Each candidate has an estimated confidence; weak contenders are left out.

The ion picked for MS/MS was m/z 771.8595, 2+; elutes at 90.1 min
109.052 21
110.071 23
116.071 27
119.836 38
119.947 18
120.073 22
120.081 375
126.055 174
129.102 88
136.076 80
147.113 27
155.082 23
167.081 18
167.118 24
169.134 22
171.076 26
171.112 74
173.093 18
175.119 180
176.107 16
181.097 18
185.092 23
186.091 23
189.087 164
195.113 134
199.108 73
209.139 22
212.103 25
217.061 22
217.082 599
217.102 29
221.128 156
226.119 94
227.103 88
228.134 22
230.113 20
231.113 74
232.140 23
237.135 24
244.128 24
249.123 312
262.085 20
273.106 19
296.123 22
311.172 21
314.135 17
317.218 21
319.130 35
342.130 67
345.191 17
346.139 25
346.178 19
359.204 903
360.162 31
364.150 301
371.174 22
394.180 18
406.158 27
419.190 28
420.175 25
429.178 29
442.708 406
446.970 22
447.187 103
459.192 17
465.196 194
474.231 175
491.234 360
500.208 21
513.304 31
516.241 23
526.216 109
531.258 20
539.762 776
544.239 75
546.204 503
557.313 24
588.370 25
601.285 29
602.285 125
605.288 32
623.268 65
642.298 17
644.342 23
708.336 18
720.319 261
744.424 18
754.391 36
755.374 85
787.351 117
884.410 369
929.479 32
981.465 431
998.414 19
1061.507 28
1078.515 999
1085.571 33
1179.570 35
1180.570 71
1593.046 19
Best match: SEFTPPPPTDDPSR (very high)
Monoisotopic mass: 1541.6998 Da | Bond coverage: 9 of 13 | Observed mass: 1541.704 Da | Residues whose order the peaks leave open: S1-E2, P8-D10, P12-S13
Ions assigned: y1 175.12 | y3 359.20 | y4 474.23 | y7 787.35 | y7^2 394.18 | y8 884.41 | y8^2 442.71 | y9 981.47 | y9^2 491.23 | y10 1078.52 | y10^2 539.76 | y11 1179.57 | b2 217.08 | b3 364.15 | b4 465.20 | b3-H2O 346.14 | b4-H2O 447.19 | b5-H2O 544.24 | a2 189.09 | internal PS-H2O 167.08 | internal PP-CO 167.12 | internal TP-CO 171.11 | internal TP-H2O 181.10 | internal PS 185.09 | internal PP 195.11 | internal TP 199.11 | internal FT-CO 221.13 | internal FT-H2O 231.11 | internal FT 249.12 | internal PTD-H2O 296.12 | internal PTD 314.14 | internal FTP 346.18 | internal PPTDD 526.22 | internal PPPTDD 623.27 | imm(F) 120.08

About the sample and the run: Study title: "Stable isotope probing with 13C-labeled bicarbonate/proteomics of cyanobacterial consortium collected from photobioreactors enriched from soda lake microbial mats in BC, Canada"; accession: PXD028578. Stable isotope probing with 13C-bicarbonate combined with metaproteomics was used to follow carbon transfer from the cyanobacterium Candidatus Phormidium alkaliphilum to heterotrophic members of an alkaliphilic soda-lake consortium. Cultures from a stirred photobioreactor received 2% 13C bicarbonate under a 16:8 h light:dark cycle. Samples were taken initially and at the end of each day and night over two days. Sample details: organism: cyanobacterial consortium (Candidatus Phormidium alkaliphilum with heterotrophic bacteria); material: cell pellet; treatment: 13C-bicarbonate (2% 13C); setting: stirred photobioreactor, 16:8 h light:dark. Peptides were produced with trypsin as the protease. MS instrument: Q Exactive | fragmentation: HCD.